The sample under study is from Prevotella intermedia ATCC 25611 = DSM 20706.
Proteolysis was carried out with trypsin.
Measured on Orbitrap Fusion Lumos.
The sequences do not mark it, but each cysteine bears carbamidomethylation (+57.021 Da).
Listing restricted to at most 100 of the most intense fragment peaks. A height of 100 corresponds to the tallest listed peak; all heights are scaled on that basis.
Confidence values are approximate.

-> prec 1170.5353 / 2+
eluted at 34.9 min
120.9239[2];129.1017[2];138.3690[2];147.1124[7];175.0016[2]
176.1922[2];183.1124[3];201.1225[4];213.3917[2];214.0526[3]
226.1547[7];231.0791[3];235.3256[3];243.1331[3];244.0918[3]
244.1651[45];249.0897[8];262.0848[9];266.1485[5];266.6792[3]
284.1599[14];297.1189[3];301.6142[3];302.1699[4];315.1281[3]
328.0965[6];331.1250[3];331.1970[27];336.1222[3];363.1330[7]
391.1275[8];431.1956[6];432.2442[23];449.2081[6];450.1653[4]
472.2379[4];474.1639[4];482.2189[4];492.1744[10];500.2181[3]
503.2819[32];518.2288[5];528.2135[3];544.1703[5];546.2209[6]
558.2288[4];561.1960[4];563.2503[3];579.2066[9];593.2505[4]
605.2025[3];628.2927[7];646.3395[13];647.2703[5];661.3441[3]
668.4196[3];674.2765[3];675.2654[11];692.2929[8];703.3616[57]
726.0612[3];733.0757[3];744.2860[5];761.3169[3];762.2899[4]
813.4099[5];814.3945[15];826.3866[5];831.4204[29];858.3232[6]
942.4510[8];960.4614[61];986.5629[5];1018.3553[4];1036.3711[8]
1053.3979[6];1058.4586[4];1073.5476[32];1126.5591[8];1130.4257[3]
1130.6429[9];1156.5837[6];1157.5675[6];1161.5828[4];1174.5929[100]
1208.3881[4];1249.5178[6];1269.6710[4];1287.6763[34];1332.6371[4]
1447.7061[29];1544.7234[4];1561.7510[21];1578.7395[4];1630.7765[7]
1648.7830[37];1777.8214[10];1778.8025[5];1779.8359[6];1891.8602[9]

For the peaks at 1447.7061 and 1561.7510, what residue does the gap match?
The distance between the peaks is 114.0449, which fits the residue mass of asparagine (N), 114.0429.

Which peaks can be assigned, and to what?
147.1124 [y1]; 244.1651 [y2]; 331.1970 [y3]; 432.2442 [y4]; 503.2819 [y5]; 646.3395 [y6]; 703.3616 [y7]; 831.4204 [y8]; 960.4614 [y9]; 1073.5476 [y10]; 1174.5929 [y11]; 1287.6763 [y12]; 1447.7061 [y13]; 1561.7510 [y14]; 1648.7830 [y15]; 1777.8214 [y16]; 1891.8602 [y17]; 201.1225 [b2]; 302.1699 [b3]; 449.2081 [b4]; 563.2503 [b5]; 692.2929 [b6]; 1053.3979 [b9]; 129.1017 [y1-H2O]; 226.1547 [y2-H2O]; 813.4099 [y8-H2O]; 814.3945 [y8-NH3]; 942.4510 [y9-H2O]; 1156.5837 [y11-H2O]; 1157.5675 [y11-NH3]; 1269.6710 [y12-H2O]; 1544.7234 [y14-NH3]; 1630.7765 [y15-H2O]; 183.1124 [b2-H2O]; 284.1599 [b3-H2O]; 431.1956 [b4-H2O]; 546.2209 [b5-NH3]; 628.2927 [b6-CH4SO]; 674.2765 [b6-H2O]; 675.2654 [b6-NH3]; 761.3169 [b7-H2O]; 762.2899 [b7-NH3]; 1036.3711 [b9-NH3]; 1249.5178 [b11-H2O]; 231.0791 [int. TM[+15.9949]-H2O]; 243.1331 [int. LE]; 244.0918 [int. NE]; 249.0897 [int. TM[+15.9949]]; 262.0848 [int. M[+15.9949]N]; 297.1189 [int. EQG-H2O]; 315.1281 [int. EQG]; 331.1250 [int. NES]; 336.1222 [int. STM[+15.9949]]; 363.1330 [int. TM[+15.9949]N]; 391.1275 [int. M[+15.9949]NE]; 450.1653 [int. STM[+15.9949]N]; 472.2379 [int. TLEQ]; 492.1744 [int. TM[+15.9949]NE]

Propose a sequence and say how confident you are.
{"LSTM[+15.9949]NESNCITLEQGE[+14.0157]ATSPK": 0.90}

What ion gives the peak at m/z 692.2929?
m/z 692.2929: b6, the first 6 residues (LSTMNE), charge 1+.

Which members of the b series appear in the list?
b2, b3, b4, b5, b6 and b9.

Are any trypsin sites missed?
The peptide contains none.

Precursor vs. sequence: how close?
The calculated value is m/z 1170.5383, and the resulting error is -2.6 ppm.